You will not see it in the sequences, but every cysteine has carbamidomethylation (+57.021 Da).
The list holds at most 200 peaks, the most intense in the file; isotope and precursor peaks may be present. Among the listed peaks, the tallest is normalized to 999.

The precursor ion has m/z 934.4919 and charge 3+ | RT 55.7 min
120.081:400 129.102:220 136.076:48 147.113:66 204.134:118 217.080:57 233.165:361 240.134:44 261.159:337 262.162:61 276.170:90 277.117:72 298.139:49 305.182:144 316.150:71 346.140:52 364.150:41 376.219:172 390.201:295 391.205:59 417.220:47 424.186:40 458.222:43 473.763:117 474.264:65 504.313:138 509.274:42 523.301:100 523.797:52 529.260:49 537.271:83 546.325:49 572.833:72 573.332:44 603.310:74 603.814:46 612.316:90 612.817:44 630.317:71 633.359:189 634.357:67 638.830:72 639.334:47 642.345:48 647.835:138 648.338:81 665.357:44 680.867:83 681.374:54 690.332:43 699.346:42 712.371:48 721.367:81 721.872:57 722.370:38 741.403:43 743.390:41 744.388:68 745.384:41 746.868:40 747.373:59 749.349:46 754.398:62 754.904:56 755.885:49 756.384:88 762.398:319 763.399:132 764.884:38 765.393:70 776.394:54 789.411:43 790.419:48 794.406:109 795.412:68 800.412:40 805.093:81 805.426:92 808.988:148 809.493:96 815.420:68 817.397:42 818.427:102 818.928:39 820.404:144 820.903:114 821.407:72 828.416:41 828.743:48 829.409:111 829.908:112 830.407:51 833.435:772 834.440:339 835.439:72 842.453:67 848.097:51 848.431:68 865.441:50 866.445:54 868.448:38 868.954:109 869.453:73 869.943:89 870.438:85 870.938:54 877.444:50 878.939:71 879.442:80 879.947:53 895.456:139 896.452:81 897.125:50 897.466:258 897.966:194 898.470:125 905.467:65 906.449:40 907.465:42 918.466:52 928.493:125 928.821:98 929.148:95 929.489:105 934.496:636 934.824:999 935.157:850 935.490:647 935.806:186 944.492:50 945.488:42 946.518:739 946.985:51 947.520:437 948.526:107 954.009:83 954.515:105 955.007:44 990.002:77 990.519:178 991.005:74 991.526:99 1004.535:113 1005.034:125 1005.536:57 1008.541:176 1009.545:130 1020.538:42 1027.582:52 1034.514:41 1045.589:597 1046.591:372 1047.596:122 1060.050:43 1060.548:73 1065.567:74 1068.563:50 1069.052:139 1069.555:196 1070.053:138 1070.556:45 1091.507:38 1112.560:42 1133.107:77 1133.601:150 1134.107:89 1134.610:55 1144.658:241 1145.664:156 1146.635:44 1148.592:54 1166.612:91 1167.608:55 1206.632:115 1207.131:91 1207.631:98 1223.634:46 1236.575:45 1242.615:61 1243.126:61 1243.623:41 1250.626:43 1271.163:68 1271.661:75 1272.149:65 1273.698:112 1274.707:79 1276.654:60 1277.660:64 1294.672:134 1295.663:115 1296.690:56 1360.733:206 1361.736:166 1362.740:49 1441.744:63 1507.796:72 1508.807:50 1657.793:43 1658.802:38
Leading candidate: IFEFKETLGTGAFSEVVLAEEKATGK (99%)
Mods: none
Molecular formula: C128H201N29O41
From protein: Calcium/calmodulin-dependent protein kinase type 1D (CAMK1D, Q8IU85)
Position in protein: 22-47
Measured neutral mass: 2800.454 Da
Order not fixed by the main ion series: I1-F2
Fragment annotation: y1 = 147.11, y2 = 204.13, y3 = 305.18, y4 = 376.22, y5 = 504.31, y6 = 633.36, y7 = 762.40, y8 = 833.44, y8++ = 417.22, y9 = 946.52, y9++ = 473.76, y10 = 1045.59, y10++ = 523.30, y11 = 1144.66, y11++ = 572.83, y12 = 1273.70, y13 = 1360.73, y13++ = 680.87, y14 = 1507.80, y14++ = 754.40, y16++ = 818.43, y17++ = 868.95, y18++ = 897.47, y19++ = 954.01, y20++ = 1004.54, y21++ = 1069.05, y22++ = 1133.11, y23++ = 1206.63, y24++ = 1271.16, b2 = 261.16, b3 = 390.20, b4 = 537.27, b5 = 665.36, b6 = 794.41, b7 = 895.46, b8 = 1008.54, b9 = 1065.57, b10 = 1166.61, b11 = 1223.63, b11++ = 612.32, b12 = 1294.67, b12++ = 647.84, b13 = 1441.74, b13++ = 721.37, b14++ = 764.88, b15 = 1657.79, b15++ = 829.41, b16++ = 878.94, b19++ = 1020.54, y1-H2O = 129.10, y7-H2O = 744.39, y8-H2O = 815.42, y10-H2O = 1027.58, y21-H2O++ = 1060.05, y21-NH3++ = 1060.55, b6-H2O = 776.39, b7-H2O = 877.44, b8-H2O = 990.52, b10-H2O = 1148.59, b11-H2O++ = 603.31, b12-H2O = 1276.65, b12-H2O++ = 638.83, b13-H2O++ = 712.37, b14-H2O++ = 755.89, b14-NH3++ = 756.38, b15-H2O++ = 820.40, b16-H2O++ = 869.94, a2 = 233.17, a4 = 509.27, precursor+++ = 934.50, internal SE = 217.08, internal FK = 276.17, internal FE = 277.12, internal SEV-H2O = 298.14, internal SEV = 316.15, internal FSE-H2O = 346.14, internal FSE = 364.15, internal FEF = 424.19, internal AEEK = 458.22, imm. F = 120.08, b2 13C = 262.16, b3 13C = 391.21, y9++ 13C = 474.26, y11++ 13C = 573.33, b11-H2O++ 13C = 603.81, b11++ 13C = 612.82, y6 13C = 634.36, b12-H2O++ 13C = 639.33, b12++ 13C = 648.34, y13++ 13C = 681.37, b13++ 13C = 721.87, b13++ 13C2 = 722.37, y14++ 13C = 754.90, y7 13C = 763.40, b14++ 13C = 765.39, b6 13C = 795.41, y16++ 13C = 818.93, b15-H2O++ 13C = 820.90, b15-H2O++ 13C2 = 821.41, b15++ 13C = 829.91, b15++ 13C2 = 830.41, y8 13C = 834.44, y8 13C2 = 835.44, y17++ 13C = 869.45, b16-H2O++ 13C = 870.44, b16-H2O++ 13C2 = 870.94, b16++ 13C = 879.44, b16++ 13C2 = 879.95, b7 13C = 896.45, y18++ 13C = 897.97, y18++ 13C2 = 898.47, precursor+++ 13C = 934.82, precursor+++ 13C2 = 935.16, precursor+++ 13C3 = 935.49, y9 13C = 947.52, y9 13C2 = 948.53, y19++ 13C = 954.52, b8-H2O 13C = 991.53, y20++ 13C = 1005.03, y20++ 13C2 = 1005.54, b8 13C = 1009.55, y10 13C = 1046.59, y10 13C2 = 1047.60, y21++ 13C = 1069.56, y21++ 13C2 = 1070.05, y21++ 13C3 = 1070.56, y22++ 13C = 1133.60, y22++ 13C2 = 1134.11, y22++ 13C3 = 1134.61, y11 13C = 1145.66, b10 13C = 1167.61, y23++ 13C = 1207.13, y23++ 13C2 = 1207.63, y24++ 13C = 1271.66, y12 13C = 1274.71, b12-H2O 13C = 1277.66, y13 13C = 1361.74, y13 13C2 = 1362.74, y14 13C = 1508.81, b15 13C = 1658.80

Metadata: Sample source (organism): Homo sapiens. The proteins underwent trypsin digestion. Fragmentation = HCD.